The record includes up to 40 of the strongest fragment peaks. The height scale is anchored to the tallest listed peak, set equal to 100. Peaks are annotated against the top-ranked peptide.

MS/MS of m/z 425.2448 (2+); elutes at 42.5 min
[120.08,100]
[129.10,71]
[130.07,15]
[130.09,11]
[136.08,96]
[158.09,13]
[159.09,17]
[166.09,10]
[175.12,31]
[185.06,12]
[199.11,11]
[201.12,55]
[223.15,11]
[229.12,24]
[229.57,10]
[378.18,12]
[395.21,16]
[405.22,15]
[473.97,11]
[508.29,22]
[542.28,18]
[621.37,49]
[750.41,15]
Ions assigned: 136.08 (imm. Y), 158.09 (y1-17), 175.12 (y1), 201.12 (a2), 229.12 (b2), 378.18 (y3-17), 395.21 (y3), 508.29 (y4), 621.37 (y5), 750.41 (y6)
What it could be:
1) VELLYGR 99%
Modifications: none; Chemical formula: C39H64N10O11; Calculated monoisotopic mass: 848.4756 Da; Cleavages seen: 5 of 6; Observed mass: 848.475 Da; Specificity: one end was not made by the enzyme

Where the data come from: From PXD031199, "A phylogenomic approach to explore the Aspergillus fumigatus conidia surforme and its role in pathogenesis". The sample: material: conidial surface peptides (trypsin shaving); medium: potato dextrose agar. Digest: trypsin. Note that the instrument was Q Exactive HF.